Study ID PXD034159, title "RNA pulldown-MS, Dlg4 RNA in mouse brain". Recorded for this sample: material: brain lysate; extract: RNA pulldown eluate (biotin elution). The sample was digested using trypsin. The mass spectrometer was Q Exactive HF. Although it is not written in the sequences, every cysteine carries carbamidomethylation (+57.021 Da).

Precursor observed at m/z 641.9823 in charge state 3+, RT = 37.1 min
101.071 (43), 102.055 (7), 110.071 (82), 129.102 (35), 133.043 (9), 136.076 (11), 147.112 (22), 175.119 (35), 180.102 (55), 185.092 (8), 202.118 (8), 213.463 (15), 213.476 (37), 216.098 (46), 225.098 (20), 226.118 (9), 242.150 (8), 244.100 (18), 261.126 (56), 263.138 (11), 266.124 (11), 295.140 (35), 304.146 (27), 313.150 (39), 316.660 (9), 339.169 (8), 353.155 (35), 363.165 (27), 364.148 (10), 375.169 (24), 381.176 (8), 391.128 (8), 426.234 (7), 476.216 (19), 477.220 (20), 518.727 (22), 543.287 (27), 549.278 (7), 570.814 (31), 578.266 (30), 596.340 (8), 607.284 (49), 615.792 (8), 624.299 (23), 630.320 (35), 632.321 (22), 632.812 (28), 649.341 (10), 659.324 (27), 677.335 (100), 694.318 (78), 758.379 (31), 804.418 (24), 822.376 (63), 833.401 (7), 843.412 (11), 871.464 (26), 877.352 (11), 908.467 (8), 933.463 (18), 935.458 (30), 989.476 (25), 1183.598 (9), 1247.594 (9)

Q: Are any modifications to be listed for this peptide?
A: Yes, list oxidation on M15.

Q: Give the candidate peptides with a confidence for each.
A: GAHSPQVPSQLQSPM[Oxidation]TSR - 99%

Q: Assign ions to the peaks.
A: 175.119 [y1+]; 607.284 [y5+]; 304.146 [y5++]; 694.318 [y6+]; 822.376 [y7+]; 935.458 [y8+]; 1247.594 [y11+]; 624.299 [y11++]; 266.124 [b3+]; 353.155 [b4+]; 578.266 [b6+]; 677.335 [b7+]; 339.169 [b7++]; 989.476 [b10+]; 659.324 [b13++]; 543.287 [y5-CH4SO+]; 295.140 [y5-H2O++]; 630.320 [y6-CH4SO+]; 758.379 [y7-CH4SO+]; 871.464 [y8-CH4SO+]; 1183.598 [y11-CH4SO+]; 615.792 [y11-NH3++]; 843.412 [b9-H2O+]; 101.071 [a2+]; 649.341 [a7+]; 185.092 [internal-SP]; 216.098 [internal-SQ]; 225.098 [internal-HS]; 226.118 [internal-PQ]; 242.150 [internal-QL]; 313.150 [internal-SPQ]; 426.234 [internal-PSQL]; 110.071 [immonium H]

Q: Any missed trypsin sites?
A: Missed sites: 0.

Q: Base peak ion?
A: m/z 677.335, ion b7+, the first 7 residues (GAHSPQV), charge 1+.